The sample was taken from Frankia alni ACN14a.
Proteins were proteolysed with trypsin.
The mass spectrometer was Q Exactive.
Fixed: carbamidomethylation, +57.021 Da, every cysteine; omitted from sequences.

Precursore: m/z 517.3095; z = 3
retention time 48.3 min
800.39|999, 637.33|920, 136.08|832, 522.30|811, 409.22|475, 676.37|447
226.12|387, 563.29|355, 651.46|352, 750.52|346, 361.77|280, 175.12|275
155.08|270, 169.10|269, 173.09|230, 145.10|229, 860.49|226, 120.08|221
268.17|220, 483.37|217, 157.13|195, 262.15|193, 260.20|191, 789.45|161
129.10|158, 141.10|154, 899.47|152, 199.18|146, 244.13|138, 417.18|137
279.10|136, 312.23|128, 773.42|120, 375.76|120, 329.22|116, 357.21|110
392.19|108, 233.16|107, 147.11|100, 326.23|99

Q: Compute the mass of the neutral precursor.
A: A neutral mass of 1548.907 Da follows from (m/z − 1.00728) × 3.

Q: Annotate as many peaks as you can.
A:
y_1 +R: 175.12
y_2 +S: 262.15
y_3 +F: 409.22
y_4 +L: 522.30
y_5 +D: 637.33
y_6 +Y: 800.39
y_7 +V: 899.47
b_2++ +KK: 129.10
b_4 +LI: 483.37
b_6 +PA: 651.46
b_6++: 326.23
b_7 +V: 750.52
b_7++: 375.76
internal PA-CO: 141.10
internal PA: 169.10
internal PAV: 268.17
internal YD: 279.10
F immonium: 120.08
Y immonium: 136.08

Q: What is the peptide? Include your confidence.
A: KKLIPAVYDLFSR (prob. 0.99)
Looks chimeric with: ATAILGMDIK [z=2] - y_1 147.11, b_2 173.09, b_3 244.13, y_2 260.20, b_4 357.21, y_5 563.29, y_6 676.37, y_7 789.45, y_8 860.49